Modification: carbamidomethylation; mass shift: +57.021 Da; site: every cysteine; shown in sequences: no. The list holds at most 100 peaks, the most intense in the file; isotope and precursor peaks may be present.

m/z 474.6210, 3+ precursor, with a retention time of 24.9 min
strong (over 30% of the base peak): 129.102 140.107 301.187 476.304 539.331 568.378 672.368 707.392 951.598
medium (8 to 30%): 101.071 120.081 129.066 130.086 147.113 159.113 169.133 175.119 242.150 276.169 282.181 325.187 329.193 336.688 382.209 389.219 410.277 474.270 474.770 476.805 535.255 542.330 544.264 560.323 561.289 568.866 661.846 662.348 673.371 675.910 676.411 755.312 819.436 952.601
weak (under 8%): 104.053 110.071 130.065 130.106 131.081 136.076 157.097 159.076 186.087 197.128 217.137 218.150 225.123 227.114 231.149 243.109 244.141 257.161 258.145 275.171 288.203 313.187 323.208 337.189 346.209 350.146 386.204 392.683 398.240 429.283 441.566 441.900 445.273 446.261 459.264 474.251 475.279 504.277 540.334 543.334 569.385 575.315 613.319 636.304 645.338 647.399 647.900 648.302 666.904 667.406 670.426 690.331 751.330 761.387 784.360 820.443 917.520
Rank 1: AGGTK(+56.03)PK(+56.03)KPVGAAK
Reliability: moderate
Precursor neutral mass: 1420.841 Da
Fragment ions: y1 (147.113) | y2 (218.150) | y4 (346.209) | y5 (445.273) | y6 (542.330) | y7 (670.426) | y9 (951.598) | y9²⁺ (476.304) | y12²⁺ (647.399) | y13²⁺ (675.910) | b2 (129.066) | b3 (186.087) | y1-H2O (129.102) | y1-NH3 (130.086) | y13-H2O²⁺ (666.904) | a2 (101.071) | y1-H2O iso1 (130.106) | y9²⁺ iso1 (476.805) | y6 iso1 (543.334) | y12²⁺ iso1 (647.900) | y13-H2O²⁺ iso1 (667.406) | y13²⁺ iso1 (676.411) | y9 iso1 (952.601)

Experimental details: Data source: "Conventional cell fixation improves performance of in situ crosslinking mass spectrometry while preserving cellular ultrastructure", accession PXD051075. The study covers Escherichia coli and Homo sapiens. Recorded for this sample: strain: A549; material: cells; treatment: no fixation; dose: 1 mM labeling reagent; time: 30 min labeling; medium: Ham's F-12K with 10% FBS. Proteins were cut into peptides with trypsin. The measurements used Orbitrap Eclipse as the mass spectrometer and HCD for fragmentation.